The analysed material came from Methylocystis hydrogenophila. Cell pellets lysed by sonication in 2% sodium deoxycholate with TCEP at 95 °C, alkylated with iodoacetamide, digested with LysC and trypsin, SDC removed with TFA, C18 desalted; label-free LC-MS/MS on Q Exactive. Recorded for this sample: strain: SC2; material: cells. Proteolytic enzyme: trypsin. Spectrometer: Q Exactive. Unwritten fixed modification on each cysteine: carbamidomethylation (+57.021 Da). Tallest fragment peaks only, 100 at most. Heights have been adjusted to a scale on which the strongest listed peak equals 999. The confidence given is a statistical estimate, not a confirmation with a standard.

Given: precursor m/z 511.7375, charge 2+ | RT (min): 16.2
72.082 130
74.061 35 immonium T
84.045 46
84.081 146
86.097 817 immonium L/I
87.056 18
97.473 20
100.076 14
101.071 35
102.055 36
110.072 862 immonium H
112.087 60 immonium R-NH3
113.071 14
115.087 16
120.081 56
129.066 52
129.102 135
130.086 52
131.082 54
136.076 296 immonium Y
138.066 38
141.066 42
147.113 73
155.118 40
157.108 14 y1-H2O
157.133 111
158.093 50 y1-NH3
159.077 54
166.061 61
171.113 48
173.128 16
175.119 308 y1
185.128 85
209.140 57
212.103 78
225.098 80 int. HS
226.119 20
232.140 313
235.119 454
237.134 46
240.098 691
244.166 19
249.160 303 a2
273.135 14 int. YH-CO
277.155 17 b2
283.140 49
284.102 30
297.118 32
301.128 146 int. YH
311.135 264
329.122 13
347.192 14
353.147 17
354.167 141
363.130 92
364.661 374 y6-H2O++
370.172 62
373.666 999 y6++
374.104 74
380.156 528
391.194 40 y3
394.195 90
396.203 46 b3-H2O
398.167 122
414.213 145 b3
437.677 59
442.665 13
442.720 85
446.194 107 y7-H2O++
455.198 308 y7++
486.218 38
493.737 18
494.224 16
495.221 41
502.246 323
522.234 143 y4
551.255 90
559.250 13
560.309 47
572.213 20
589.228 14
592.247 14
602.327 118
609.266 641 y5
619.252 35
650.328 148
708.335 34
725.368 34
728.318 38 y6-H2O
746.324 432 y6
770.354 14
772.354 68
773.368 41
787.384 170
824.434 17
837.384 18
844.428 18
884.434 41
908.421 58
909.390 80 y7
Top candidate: IYHSMTDR (secure, 99%)
PTMs: none; Calculated mass: 1021.4651 Da; Error: -4.6 ppm; Matched intensity: 51%; Bond coverage: 6 of 7; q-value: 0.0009; Stretches of unproven order: T6-D7